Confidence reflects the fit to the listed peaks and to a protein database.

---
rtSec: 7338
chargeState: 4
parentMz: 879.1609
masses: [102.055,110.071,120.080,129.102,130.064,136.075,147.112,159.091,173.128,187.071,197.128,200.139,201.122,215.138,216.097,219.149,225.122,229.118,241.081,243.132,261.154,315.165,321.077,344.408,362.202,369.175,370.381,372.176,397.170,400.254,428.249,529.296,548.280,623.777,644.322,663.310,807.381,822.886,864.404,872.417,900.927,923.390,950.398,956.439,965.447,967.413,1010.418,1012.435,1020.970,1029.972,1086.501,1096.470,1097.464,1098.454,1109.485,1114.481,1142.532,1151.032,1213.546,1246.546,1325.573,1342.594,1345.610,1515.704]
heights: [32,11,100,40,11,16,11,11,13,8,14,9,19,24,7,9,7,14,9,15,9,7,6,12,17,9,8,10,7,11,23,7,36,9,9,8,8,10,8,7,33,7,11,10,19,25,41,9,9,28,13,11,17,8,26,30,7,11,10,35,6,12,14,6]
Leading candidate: VTNLTDYGCFVEIEEGVEGLVHVSEMDWTNK (prob. 99%)
Molecular formula: C154H233N37O53S2 | Precursor mass error: +0.8 ppm | Matched intensity: 88% | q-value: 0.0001 | Precursor neutral mass: 3512.614 Da
Explained peaks:
- imm. F, 120.080
- y8+, 1010.418
- y1-H2O+, 129.102
- y4+, 548.280
- y10+, 1246.546
- y16++, 900.927
- imm. E, 102.055
- b10+, 1114.481
- y18++, 1029.972
- y9+, 1109.485
- b9+, 967.413
- int LT, 215.138
- b4+, 428.249
- b2+, 201.122
- y17++, 965.447
- b10-NH3+, 1097.464
- y3+, 362.202
- imm. Y, 136.075
- int EI, 243.132
- y11+, 1345.610
- int VE, 229.118
- int LT-H2O, 197.128
- a2+, 173.128
- y19++, 1086.501
- b12+, 1342.594
- imm. H, 110.071
- imm. W, 159.091
- a4+, 400.254
- y1+, 147.112
- y20++, 1151.032
- b10-H2O+, 1096.470
- y14++, 822.886
- y17-H2O++, 956.439
- b11+, 1213.546
- int EIE, 372.176
- y10++, 623.777
- b6+, 644.322
- y18-H2O++, 1020.970
- y2+, 261.154
- int EG, 187.071
- b7+, 807.381
- b8+, 864.404
- y5+, 663.310
- b5+, 529.296
- y15++, 872.417
- y7+, 923.390
- int EI-H2O, 225.122
- b3+, 315.165
- int TN, 216.097
- b12-NH3+, 1325.573
- y13+, 1515.704

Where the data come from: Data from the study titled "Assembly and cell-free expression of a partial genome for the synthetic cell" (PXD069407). A multicistronic plasmid carrying several genes relevant to a synthetic cell, forming a partial minimal genome, was expressed in the recombinant PURE cell-free system. Sample conditions: material: cell-free expression reaction (PURE system); time: 16 h at 37 °C; extract: tryptic digest. Protease used: trypsin. The instrument in this experiment was Q Exactive.